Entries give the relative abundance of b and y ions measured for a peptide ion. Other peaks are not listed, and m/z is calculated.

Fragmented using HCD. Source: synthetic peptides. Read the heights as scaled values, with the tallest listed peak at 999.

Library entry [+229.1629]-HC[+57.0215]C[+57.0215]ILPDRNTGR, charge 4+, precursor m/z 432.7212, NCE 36
175.12		200 [y1]
184.12		170 [b1++]
232.14		40 [y2]
264.13		130 [b2++]
272.48		30 [y7+++]
302.17		450 [y5++]
333.19		50 [y3]
344.15		260 [b3++]
359.68		60 [y6++]
367.23		569 [b1]
400.69		60 [b4++]
408.21		999 [y7++]
447.23		130 [y4]
457.23		10 [b5++]
464.75		639 [y8++]
521.29		370 [y9++]
527.26		210 [b2]
601.31		240 [y10++]
603.33		20 [y5]
681.32		90 [y11++]
687.29		190 [b3]
800.37		70 [b4]
815.41		30 [y7]
913.46		20 [b5]

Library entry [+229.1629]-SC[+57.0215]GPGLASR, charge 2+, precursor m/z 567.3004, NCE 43
175.12		819 [y1]
262.15		100 [y2]
300.68		20 [y6++]
317.20		210 [b1]
333.19		80 [y3]
446.27		40 [y4]
477.23		160 [b2]
534.25		470 [b3]
600.35		180 [y6]
657.37		190 [y7]
688.33		999 [b5]
801.41		390 [b6]
817.40		170 [y8]
872.45		170 [b7]

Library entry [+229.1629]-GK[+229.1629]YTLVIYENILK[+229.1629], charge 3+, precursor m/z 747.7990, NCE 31
376.28		342 [y1]
454.78		79 [b4++]
489.36		579 [y2]
511.33		342 [b5++]
560.86		868 [b6++]
602.44		131 [y3]
617.40		999 [b7++]
698.93		394 [b8++]
716.49		263 [y4]
763.46		526 [b9++]
820.48		526 [b10++]
845.53		263 [y5]
877.02		315 [b11++]
933.56		79 [b12++]
1008.59		394 [y6]
1021.64		53 [b5]
1120.71		105 [b6]
1121.68		237 [y7]
1220.75		26 [y8]
1233.80		105 [b7]

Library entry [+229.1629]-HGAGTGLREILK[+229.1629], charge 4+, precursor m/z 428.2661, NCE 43
184.12		999 [b1++]
212.63		220 [b2++]
248.15		40 [b3++]
276.66		30 [b4++]
355.69		10 [b6++]
367.23		110 [b1]
376.28		210 [y1]
424.25		140 [b2]
489.36		110 [y2]
490.29		20 [b8++]
495.29		30 [b3]
500.84		10 [y6++]
529.35		50 [y7++]
552.31		30 [b4]
554.81		10 [b9++]
579.87		20 [y8++]
602.44		30 [y3]
608.38		40 [y9++]
710.38		10 [b6]
731.49		20 [y4]

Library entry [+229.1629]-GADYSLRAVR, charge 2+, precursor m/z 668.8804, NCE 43
175.12		999 [y1]
274.19		100 [y2]
287.19		200 [b1]
345.22		250 [y3]
358.23		170 [b2]
432.76		120 [y7++]
473.26		929 [b3]
496.77		240 [b7++]
532.29		70 [b8++]
581.82		70 [b9++]
636.32		260 [b4]
723.35		390 [b5]
836.44		120 [b6]

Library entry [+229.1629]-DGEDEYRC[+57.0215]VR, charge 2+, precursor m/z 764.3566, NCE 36
175.12		230 [y1]
274.19		50 [y2]
345.20		230 [b1]
377.19		30 [y5++]
402.22		30 [b2]
434.22		100 [y3]
441.72		80 [y6++]
499.23		80 [y7++]
531.26		100 [b3]
547.75		60 [b7++]
592.26		999 [y9++]
627.77		40 [b8++]
646.29		480 [b4]
677.30		130 [b9++]
753.38		90 [y5]
775.33		180 [b5]
882.43		230 [y6]
938.39		60 [b6]
997.45		70 [y7]
1094.50		30 [b7]
1183.52		80 [y9]